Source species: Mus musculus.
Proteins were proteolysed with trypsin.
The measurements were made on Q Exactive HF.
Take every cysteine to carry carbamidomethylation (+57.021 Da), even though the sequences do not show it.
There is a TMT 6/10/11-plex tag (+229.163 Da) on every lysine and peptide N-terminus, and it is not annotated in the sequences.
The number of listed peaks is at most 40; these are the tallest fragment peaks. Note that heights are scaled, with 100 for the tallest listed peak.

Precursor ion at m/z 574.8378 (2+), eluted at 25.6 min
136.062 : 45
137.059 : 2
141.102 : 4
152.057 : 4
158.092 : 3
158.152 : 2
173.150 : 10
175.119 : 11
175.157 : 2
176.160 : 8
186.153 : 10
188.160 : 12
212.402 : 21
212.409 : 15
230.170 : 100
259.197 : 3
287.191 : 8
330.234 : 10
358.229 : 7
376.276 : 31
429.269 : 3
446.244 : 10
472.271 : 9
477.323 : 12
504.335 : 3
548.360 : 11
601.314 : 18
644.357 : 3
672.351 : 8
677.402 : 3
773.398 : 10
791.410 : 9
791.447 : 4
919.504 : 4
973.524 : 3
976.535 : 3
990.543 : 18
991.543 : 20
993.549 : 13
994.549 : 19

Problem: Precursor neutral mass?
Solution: 1147.661 Da = 2 × (m/z − 1.00728).

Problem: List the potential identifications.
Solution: GANEATK (0.99)

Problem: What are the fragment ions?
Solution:
* 230.170 = whole tag
* 259.197 = a1
* 287.191 = b1
* 330.234 = a2
* 358.229 = b2
* 376.276 = y1
* 472.271 = b3
* 477.323 = y2
* 548.360 = y3
* 601.314 = b4
* 644.357 = a5
* 672.351 = b5
* 677.402 = y4
* 773.398 = b6
* 791.447 = y5

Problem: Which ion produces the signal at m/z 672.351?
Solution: m/z 672.351 is b5: the first 5 residues (GANEA), charge 1+.

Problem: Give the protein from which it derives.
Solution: NHP2-like protein 1 (Snu13, Q9D0T1), residues 38 to 44.